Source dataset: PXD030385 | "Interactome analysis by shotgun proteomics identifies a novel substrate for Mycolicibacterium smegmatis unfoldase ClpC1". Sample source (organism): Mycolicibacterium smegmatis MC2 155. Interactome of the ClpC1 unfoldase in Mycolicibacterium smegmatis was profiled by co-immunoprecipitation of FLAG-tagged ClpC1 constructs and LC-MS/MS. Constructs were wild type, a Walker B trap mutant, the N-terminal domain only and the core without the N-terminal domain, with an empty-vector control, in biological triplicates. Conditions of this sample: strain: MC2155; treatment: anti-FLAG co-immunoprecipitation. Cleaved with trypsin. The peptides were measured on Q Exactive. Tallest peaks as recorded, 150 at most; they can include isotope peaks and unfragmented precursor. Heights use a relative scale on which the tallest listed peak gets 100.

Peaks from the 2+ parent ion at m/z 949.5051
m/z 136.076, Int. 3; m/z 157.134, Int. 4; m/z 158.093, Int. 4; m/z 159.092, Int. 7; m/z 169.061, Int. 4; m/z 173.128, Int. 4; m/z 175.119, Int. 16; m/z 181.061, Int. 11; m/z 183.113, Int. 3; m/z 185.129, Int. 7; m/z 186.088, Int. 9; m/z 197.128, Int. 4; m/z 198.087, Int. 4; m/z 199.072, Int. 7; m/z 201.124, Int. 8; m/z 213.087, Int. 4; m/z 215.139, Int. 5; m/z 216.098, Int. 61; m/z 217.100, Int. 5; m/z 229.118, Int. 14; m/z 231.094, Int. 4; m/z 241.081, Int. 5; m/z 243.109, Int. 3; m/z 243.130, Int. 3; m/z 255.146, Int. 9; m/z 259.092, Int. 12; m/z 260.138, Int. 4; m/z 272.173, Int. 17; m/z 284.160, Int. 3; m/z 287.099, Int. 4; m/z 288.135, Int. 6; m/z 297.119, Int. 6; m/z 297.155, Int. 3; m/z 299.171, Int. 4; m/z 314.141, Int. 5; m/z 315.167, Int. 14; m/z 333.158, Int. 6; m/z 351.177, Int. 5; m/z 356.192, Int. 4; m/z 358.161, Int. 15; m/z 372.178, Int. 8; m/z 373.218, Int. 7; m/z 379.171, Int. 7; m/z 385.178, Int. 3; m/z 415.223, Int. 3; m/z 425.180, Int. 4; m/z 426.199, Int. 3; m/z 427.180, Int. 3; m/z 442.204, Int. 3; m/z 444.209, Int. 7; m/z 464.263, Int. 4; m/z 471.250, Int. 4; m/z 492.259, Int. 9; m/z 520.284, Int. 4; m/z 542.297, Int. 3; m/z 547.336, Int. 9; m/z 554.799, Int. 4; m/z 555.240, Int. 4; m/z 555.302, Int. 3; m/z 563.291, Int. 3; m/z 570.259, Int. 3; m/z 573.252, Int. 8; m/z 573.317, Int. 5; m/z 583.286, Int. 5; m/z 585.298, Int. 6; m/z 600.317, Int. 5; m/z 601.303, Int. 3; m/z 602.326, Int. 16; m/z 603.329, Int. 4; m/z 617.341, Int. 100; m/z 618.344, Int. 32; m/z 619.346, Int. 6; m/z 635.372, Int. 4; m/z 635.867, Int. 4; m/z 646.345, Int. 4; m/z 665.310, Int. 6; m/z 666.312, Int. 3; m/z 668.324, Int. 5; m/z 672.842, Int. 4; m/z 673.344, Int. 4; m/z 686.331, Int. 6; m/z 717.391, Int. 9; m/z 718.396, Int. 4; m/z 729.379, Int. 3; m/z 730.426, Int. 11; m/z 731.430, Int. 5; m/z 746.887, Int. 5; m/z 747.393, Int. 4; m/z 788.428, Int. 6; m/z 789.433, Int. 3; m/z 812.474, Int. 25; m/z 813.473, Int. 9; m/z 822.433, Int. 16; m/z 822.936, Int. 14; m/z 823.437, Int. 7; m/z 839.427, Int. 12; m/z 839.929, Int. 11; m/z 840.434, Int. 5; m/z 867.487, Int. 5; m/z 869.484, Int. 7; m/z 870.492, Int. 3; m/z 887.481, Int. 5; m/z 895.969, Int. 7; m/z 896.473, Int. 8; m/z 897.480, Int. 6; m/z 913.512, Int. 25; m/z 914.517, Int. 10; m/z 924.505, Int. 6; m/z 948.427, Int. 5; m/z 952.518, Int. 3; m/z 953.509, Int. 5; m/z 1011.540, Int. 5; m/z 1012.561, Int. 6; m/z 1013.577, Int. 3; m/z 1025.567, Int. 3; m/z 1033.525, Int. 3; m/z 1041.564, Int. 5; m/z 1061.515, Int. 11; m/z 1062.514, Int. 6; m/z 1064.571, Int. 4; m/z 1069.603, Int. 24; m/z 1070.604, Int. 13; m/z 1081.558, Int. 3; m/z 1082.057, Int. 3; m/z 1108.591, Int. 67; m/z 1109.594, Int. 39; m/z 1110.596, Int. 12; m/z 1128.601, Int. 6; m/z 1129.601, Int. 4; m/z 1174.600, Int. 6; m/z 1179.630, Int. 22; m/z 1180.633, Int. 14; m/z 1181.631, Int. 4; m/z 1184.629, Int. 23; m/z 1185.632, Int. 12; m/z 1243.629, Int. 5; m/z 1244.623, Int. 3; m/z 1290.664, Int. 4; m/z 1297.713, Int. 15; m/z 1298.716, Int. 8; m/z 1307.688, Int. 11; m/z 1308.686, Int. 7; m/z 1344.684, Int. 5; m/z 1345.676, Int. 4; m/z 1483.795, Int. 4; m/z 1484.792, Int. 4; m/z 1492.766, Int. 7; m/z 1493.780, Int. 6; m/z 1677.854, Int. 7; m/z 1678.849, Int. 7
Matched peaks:
175.119 → y1 +R
602.326 → y6
913.512 → y9 +TPL
1069.603 → y11 +GV
1184.629 → y12 +D
1297.713 → y13 +L
1483.795 → y14 +W
185.129 → b2 +LA
415.223 → b4 +ET
601.303 → b5 +W
158.093 → y1-NH3
585.298 → y6-NH3
583.286 → b5-H2O
157.134 → a2
159.092 → immonium W
603.329 → y6+i
914.517 → y9+i
1070.604 → y11+i
1185.632 → y12+i
1298.716 → y13+i
1484.792 → y14+i
What it could be:
1) LAETWLDGVTPLPAGTTR (99%)
Modifications: none
Elemental formula: C85H136N22O27
Monoisotopic mass: 1896.9945 Da
Precursor mass error: +0.6 ppm
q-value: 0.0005
Precursor neutral mass: 1896.996 Da